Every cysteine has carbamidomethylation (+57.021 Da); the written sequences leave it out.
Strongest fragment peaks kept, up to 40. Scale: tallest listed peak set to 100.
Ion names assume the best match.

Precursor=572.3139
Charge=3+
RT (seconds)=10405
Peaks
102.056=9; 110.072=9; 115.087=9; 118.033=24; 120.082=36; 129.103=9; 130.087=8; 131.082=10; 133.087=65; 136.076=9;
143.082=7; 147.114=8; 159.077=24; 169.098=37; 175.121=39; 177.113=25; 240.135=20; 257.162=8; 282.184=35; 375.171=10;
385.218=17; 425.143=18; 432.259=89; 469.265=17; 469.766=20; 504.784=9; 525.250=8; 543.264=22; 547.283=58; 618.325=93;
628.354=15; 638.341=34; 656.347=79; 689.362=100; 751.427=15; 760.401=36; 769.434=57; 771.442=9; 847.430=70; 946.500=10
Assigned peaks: 115.087 internal AA-28, 131.082 internal SA-28, 143.082 internal AA, 159.077 internal SA, 169.098 b2, 175.121 y1, 257.162 y2-17, 282.184 b3, 375.171 internal LCT, 432.259 y4, 525.250 b5-18, 543.264 b5, 547.283 y5, 618.325 y6, 628.354 y13-18(2+), 638.341 b6-18, 656.347 b6, 689.362 y7, 751.427 b7-18, 760.401 y8, 769.434 b7, 847.430 y9, 946.500 y10
Proposed peptide: PALCTLIVSAAADSAVR, probability 0.99
Calculated monoisotopic mass: 1713.9084 Da; Matched intensity: 73%; Source protein: Elongator complex protein 2 (ELP2, Q6IA86); Protein positions: 124-140; Observed mass: 1713.920 Da

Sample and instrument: Biological source: Homo sapiens. Experimental condition: method: Q Exactive, LC-MS/MS. Which fragmentation method? HCD.